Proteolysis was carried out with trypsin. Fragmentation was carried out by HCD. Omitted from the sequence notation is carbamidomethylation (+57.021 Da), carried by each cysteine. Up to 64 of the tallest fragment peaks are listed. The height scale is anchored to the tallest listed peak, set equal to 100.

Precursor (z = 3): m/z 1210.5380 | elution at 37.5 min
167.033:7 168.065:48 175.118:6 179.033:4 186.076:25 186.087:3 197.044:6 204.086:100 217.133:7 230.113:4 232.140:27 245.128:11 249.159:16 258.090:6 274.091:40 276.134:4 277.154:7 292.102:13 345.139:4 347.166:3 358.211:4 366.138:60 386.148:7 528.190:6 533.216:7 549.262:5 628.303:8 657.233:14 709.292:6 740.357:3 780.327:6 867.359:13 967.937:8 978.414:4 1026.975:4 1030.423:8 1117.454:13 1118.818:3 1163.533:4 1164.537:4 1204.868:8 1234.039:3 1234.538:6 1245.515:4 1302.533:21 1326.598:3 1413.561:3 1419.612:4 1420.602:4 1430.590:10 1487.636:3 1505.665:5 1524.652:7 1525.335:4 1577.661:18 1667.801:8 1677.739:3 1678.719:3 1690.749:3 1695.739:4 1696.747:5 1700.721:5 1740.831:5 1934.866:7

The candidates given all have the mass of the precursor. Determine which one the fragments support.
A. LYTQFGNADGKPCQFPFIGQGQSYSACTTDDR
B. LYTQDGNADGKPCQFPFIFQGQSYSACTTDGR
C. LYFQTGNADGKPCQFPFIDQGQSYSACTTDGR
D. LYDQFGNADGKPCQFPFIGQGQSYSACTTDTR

Final answer: B, LYTQDGNADGKPCQFPFIFQGQSYSACTTDGR. Per candidate, the matched b and y ions number 2 for A, 25 for B, 14 for C and 3 for D.

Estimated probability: 99%
Explained peaks:
m/z 232.140: y2+
m/z 1302.533: y12+
m/z 1577.661: y14+
m/z 249.159: a2+
m/z 867.359: y8+
m/z 1117.454: y10+
m/z 1430.590: y13+
m/z 967.937: y17++
m/z 1030.423: y9+
m/z 1204.868: p-NH3+++
m/z 277.154: b2+
m/z 386.148: int(PCQ)
m/z 533.216: int(PCQF)
m/z 1934.866: y17+
m/z 780.327: y7+
m/z 709.292: y6+
m/z 175.118: y1+
m/z 1234.538: y21++ isotope
m/z 1696.747: b15+ isotope
m/z 549.262: y5+
m/z 358.211: int(PFI)
m/z 1026.975: b18++
m/z 1164.537: b20++
m/z 1245.515: y11+
m/z 1420.602: b13+
m/z 345.139: int(TQD)
m/z 1695.739: b15+
m/z 1163.533: b11+
m/z 978.414: b9+
m/z 1678.719: b15-NH3+
m/z 1413.561: y13-NH3+
m/z 1234.039: y21++
m/z 1326.598: y23++
m/z 347.166: y3+
m/z 1690.749: y15+
m/z 1677.739: b15-H2O+